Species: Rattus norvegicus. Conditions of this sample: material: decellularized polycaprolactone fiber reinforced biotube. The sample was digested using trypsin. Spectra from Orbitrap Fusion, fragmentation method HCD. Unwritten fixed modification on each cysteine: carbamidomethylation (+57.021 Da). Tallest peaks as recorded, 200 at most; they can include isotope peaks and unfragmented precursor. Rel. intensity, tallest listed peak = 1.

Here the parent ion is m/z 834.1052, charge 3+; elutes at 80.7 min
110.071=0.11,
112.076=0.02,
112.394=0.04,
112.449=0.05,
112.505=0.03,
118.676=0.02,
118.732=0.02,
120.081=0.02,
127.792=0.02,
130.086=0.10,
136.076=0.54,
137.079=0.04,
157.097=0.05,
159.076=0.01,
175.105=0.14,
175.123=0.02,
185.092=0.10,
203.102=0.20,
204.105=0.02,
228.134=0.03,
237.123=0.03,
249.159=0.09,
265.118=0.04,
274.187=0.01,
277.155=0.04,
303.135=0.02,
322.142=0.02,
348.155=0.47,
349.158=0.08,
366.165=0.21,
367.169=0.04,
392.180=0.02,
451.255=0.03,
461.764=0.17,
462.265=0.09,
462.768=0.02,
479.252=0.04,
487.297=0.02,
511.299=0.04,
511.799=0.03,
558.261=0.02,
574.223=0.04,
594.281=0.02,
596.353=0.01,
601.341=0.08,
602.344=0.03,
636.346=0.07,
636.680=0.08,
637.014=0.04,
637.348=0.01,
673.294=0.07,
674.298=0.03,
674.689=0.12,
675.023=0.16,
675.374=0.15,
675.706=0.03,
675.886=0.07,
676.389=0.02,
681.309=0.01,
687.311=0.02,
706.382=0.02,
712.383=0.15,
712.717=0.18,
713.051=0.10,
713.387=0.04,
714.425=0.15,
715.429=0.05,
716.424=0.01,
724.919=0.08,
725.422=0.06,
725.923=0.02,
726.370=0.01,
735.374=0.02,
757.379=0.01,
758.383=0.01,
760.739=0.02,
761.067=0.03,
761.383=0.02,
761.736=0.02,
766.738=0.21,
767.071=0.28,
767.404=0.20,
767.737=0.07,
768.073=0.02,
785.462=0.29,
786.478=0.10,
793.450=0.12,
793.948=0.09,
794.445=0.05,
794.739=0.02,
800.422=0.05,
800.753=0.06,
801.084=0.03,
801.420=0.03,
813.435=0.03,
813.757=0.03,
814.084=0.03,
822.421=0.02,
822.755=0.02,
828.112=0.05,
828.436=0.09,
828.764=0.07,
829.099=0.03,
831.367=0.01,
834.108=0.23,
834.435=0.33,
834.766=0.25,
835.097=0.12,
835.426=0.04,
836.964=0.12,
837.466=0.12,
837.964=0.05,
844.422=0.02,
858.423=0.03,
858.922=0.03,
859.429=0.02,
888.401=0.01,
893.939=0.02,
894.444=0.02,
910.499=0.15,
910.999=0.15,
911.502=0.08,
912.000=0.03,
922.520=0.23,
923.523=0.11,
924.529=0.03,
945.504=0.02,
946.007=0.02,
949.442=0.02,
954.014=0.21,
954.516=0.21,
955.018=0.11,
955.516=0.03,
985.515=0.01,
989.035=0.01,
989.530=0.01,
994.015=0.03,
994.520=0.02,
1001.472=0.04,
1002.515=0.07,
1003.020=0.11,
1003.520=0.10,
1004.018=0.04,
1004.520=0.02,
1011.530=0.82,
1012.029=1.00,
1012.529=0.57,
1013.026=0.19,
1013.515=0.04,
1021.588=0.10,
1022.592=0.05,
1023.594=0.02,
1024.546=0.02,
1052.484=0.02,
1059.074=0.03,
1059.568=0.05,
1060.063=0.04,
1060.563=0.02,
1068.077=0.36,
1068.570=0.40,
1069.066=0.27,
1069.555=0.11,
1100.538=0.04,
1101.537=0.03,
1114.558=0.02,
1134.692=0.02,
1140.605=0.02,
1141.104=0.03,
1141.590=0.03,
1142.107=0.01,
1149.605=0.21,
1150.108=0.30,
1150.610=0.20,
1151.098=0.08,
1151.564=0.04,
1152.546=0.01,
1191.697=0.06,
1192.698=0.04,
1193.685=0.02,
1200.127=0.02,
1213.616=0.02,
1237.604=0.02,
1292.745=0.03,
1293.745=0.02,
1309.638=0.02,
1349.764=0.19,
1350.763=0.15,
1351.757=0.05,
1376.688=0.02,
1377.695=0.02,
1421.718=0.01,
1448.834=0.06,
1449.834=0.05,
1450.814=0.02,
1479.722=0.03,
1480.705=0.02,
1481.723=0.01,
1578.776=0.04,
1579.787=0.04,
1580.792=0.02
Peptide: TTYLN(+0.98)SFSHVGTGIVHAINNVVR
Certainty: 0.99
Modifications: deamidation on N5
Molecular formula: C111H174N32O34
Theoretical neutral mass: 2499.2870 Da
Matched intensity: 83%
Source protein: Collagen alpha-2(VI) chain (Col6a2, A6JKC0)
Protein positions: 916-938
Neutral mass: 2499.294 Da
Order taken from the database: G13-I14, N20-V21, V22-R23
What each peak is: 1012.03 is y19^2 M+1; 1011.53 is y19^2; 1012.53 is y19^2 M+2; 136.08 is immonium Y; 348.16 is b3-18; 1068.57 is y20^2 M+1; 1068.08 is y20^2; 834.44 is precursor^3 M+1; 1150.11 is y21^2 M+1; 785.46 is y7; 767.07 is y21^3 M+1; 1069.07 is y20^2 M+2; 834.77 is precursor^3 M+2; 834.11 is precursor^3; 922.52 is y8; 954.52 is y18^2 M+1; 766.74 is y21^3; 366.17 is b3; 1149.61 is y21^2; 954.01 is y18^2; 203.10 is b2; 1150.61 is y21^2 M+2; 767.40 is y21^3 M+2; 1013.03 is y19^2 M+3; 1349.76 is y13; 712.72 is y20^3 M+1; 461.76 is y8^2; 911.00 is y17^2 M+1; 910.50 is y17^2; 1350.76 is y13 M+1; 714.43 is y6; 712.38 is y20^3; 175.11 is a2; 836.96 is y16^2; 835.10 is precursor^3 M+3; 837.47 is y16^2 M+1; 793.45 is y15^2; 110.07 is immonium H; 923.52 is y8 M+1; 1003.02 is y19-17^2; 955.02 is y18^2 M+2; 1021.59 is y9; 713.05 is y20^3 M+2; 1003.52 is y19-17^2 M+1; 185.09 is b2-18; 249.16 is YL-28 internal; 462.27 is y8^2 M+1; 793.95 is y15^2 M+1; 724.92 is y14^2; 911.50 is y17^2 M+2; 601.34 is y5; 349.16 is b3-18 M+1; 767.74 is y21^3 M+3; 1002.52 is y19-18^2; 725.42 is y14^2 M+1; 1448.83 is y14; 1191.70 is y11; 800.75 is y22^3 M+1; 837.96 is y16^2 M+2; 1351.76 is y13 M+2; 794.45 is y15^2 M+2; 1022.59 is y9 M+1; 157.10 is VG internal; 715.43 is y6 M+1; 800.42 is y22^3; 1059.57 is y20-18^2 M+1; 1449.83 is y14 M+1; 367.17 is b3 M+1; 277.16 is YL internal; 713.39 is y20^3 M+3; 511.30 is y9^2; 137.08 is immonium Y M+1; 1004.02 is y19-17^2 M+2; 1578.78 is b15; 479.25 is b4; 1060.06 is y20-18^2 M+2; 1192.70 is y11 M+1; 265.12 is TY internal; 1579.79 is b15 M+1; 1292.75 is y12; 801.08 is y22^3 M+2; 858.42 is b16^2; 511.80 is y9^2 M+1; 237.12 is TY-28 internal; 1059.07 is y20-18^2; 228.13 is IN internal; 1479.72 is b14; 955.52 is y18^2 M+3; 1141.10 is y21-18^2 M+1; 801.42 is y22^3 M+3; 858.92 is b16^2 M+1; 912.00 is y17^2 M+3; 451.26 is a4; 924.53 is y8 M+2; 602.34 is y5 M+1; 894.44 is b17^2 M+1; 462.77 is y8^2 M+2; 120.08 is immonium F; 1140.61 is y21-18^2; 893.94 is b17^2; 392.18 is YLN(+0.98) internal; 945.50 is y18-17^2; 487.30 is y4; 725.92 is y14^2 M+2; 946.01 is y18-17^2 M+1; 204.11 is b2 M+1; 322.14 is SFS internal; 1004.52 is y19-17^2 M+3; 859.43 is b16^2 M+2; 594.28 is b5; 1580.79 is b15 M+2; 1060.56 is y20-18^2 M+3; 1293.75 is y12 M+1; 1023.59 is y9 M+2; 1200.13 is y22^2; 159.08 is GT internal; 681.31 is b6; 274.19 is y2; 596.35 is y11^2